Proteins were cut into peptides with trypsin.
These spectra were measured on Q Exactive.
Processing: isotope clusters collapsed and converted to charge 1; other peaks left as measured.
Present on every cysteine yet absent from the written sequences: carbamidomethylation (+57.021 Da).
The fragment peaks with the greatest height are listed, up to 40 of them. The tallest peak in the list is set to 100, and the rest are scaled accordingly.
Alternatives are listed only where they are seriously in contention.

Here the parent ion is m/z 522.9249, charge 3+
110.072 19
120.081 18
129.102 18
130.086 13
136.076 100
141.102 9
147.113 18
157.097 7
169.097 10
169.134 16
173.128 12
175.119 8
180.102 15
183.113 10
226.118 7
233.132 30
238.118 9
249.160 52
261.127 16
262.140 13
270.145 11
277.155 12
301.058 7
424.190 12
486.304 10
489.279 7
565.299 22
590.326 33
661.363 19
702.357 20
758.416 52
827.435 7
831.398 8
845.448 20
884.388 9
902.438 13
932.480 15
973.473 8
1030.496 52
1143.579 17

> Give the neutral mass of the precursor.
1565.753 Da, found by subtracting 1.00728 from the m/z and multiplying the difference by 3.

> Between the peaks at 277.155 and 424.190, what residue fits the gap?
Peak-to-peak difference 147.035; matches methionine (M) with oxidation, residue mass 147.035.

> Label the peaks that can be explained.
y1 (147.113), y2 (262.140), y5 (565.299), y6 (702.357), y7 (831.398), y8 (902.438), y9 (973.473), y10 (1030.496), y11 (1143.579), b2 (277.155), b3 (424.190), y1-H2O (129.102), y1-NH3 (130.086), a2 (249.160), internal LM(+15.99)-CO (233.132), internal LM(+15.99) (261.127), Imm-H (110.072), Imm-F (120.081), Imm-Y (136.076)

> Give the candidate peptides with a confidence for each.
* YLM(+15.99)IGAAEHGFVDK: 99%

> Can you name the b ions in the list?
b2 and b3.

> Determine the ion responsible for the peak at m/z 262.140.
That peak, m/z 262.140, is y2: the last 2 residues (DK), charge 1+.